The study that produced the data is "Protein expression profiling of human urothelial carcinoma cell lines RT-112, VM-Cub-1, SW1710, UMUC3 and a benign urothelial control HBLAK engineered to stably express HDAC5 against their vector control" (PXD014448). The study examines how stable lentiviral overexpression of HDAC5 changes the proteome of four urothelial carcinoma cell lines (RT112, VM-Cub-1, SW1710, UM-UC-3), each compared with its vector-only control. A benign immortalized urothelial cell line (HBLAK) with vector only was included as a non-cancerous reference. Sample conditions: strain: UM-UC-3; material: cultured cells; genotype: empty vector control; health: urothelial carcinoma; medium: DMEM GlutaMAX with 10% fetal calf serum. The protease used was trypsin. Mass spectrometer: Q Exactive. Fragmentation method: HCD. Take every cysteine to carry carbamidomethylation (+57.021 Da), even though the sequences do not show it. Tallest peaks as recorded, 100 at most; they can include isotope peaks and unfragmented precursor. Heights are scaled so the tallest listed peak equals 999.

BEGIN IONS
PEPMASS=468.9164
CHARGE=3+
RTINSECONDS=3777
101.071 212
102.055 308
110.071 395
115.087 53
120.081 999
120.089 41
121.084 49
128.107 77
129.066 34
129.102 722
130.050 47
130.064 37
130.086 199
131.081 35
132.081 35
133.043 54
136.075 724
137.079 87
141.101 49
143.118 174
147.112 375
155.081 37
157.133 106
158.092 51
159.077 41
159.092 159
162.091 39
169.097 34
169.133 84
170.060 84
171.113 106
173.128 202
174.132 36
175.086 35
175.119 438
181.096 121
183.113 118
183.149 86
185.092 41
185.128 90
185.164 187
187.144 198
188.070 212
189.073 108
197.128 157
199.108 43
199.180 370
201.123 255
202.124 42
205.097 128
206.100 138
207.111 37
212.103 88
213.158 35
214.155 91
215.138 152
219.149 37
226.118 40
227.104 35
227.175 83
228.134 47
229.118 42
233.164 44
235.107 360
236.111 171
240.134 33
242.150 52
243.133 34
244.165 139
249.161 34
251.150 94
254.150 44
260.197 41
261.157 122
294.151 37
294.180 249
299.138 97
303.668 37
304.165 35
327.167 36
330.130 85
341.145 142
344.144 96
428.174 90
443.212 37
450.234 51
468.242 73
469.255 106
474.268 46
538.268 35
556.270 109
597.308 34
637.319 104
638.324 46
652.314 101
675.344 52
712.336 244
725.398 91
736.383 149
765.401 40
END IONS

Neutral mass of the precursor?
From (m/z − 1.00728) × 3 we get 1403.727 Da.

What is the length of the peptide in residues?
It has 12 residues.

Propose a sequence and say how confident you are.
KSPNELVDDLFK - confident

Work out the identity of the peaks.
- 147.112: y1 +K
- 294.180: y2 +F
- 637.319: y5 +DDL
- 736.383: y6 +V
- 556.270: b5
- 129.102: y1-H2O
- 130.086: y1-NH3
- 199.108: b2-NH3
- 538.268: b5-H2O
- 102.055: immonium E
- 120.081: immonium F
- 121.084: immonium F+i
- 638.324: y5+i

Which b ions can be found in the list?
b5.

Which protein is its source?
NSFL1 cofactor p47 (NSFL1C, Q9UNZ2), residues 113 to 124.

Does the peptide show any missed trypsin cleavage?
1; cleavage was missed after K1.

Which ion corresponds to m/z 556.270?
You are looking at b5 at m/z 556.270, which corresponds to the first 5 residues (KSPNE), charge 1+.